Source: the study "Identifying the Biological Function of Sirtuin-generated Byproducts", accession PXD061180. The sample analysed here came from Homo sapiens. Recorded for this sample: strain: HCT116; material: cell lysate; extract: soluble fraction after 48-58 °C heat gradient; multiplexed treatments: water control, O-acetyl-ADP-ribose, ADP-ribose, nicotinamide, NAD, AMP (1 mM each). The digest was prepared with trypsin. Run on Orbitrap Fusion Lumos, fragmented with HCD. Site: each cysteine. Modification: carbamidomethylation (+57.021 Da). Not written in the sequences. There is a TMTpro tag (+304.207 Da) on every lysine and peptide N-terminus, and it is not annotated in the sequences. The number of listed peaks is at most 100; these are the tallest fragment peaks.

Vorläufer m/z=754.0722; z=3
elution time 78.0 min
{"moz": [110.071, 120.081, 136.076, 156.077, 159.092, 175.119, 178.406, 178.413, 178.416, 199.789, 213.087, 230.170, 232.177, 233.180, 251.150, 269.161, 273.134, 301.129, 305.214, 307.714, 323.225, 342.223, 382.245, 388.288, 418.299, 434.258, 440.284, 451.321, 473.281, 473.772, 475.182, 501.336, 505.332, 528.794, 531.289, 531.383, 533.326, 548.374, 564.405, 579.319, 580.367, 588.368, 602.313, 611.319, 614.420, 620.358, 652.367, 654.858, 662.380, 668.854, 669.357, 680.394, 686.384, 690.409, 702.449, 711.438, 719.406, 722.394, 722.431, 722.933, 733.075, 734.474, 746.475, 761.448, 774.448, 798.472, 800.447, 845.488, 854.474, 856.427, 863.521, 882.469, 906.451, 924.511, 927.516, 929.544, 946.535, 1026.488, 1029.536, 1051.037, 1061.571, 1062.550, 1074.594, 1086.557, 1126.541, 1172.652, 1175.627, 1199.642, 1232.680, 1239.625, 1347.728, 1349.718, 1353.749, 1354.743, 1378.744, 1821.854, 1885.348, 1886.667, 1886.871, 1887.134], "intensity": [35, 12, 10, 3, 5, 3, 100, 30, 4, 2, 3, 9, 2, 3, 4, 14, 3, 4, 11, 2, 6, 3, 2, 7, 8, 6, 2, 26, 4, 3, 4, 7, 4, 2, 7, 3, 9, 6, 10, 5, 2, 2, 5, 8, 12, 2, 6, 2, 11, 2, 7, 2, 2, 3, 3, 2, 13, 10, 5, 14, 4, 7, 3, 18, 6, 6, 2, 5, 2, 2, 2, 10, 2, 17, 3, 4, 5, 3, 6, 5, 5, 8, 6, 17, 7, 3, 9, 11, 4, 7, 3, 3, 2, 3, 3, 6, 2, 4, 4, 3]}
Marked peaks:
y1 +K	451.321
y3 +D[Dehydrated]N	662.380
y4 +V	761.448
y5 +Y	924.511
y6 +H	1061.571
y6++	531.289
y9 +FGL	1378.744
b1 +E	434.258
b2 +V	533.326
b3 +W	719.406
b4 +Y	882.469
b5 +F	1029.536
b6 +G	1086.557
b7 +L	1199.642
b8++ +H	668.854
y7-NH3++	579.319
a2	505.332
a4	854.474
immonium H	110.071
immonium F	120.081
immonium Y	136.076
immonium W	159.092
tag ion	305.214
Putative peptide: EVWYFGLHYVD[Dehydrated]NK
Reliability: 85%
Modified residues: dehydration on D11; Precursor error: -1.1 ppm; Share of listed intensity explained: 34%; Cleavages seen: 11 of 12; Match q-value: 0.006; Organism: Homo sapiens; Neutral mass: 2259.195 Da; Order taken from the database: D11-N12